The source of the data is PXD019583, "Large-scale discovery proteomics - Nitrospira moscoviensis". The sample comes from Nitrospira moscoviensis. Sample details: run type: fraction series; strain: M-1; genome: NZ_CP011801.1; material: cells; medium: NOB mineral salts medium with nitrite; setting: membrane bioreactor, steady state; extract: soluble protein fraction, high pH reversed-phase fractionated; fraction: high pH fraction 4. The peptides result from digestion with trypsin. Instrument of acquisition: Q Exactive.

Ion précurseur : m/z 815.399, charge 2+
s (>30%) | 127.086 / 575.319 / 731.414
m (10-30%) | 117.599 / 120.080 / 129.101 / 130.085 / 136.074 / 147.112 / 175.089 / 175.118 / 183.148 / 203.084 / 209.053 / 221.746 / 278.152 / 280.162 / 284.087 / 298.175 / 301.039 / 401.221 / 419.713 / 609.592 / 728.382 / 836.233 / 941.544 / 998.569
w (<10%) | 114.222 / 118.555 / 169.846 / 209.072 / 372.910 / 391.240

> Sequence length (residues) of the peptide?
Residues: 16.

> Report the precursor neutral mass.
In daltons, 1628.783, from (m/z − 1.00728) × 2.

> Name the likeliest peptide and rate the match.
1. AMEGDQGPLGVPSIMK	0.99

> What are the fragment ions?
575.319 -> y5; 731.414 -> y7; 203.084 -> b2; 175.089 -> a2; 998.569 -> y10; 129.101 -> y1-H2O; 941.544 -> y9; 298.175 -> internal PSI; 278.152 -> y2; 280.162 -> internal PSI-H2O; 130.085 -> y1-NH3; 147.112 -> y1; 391.240 -> y3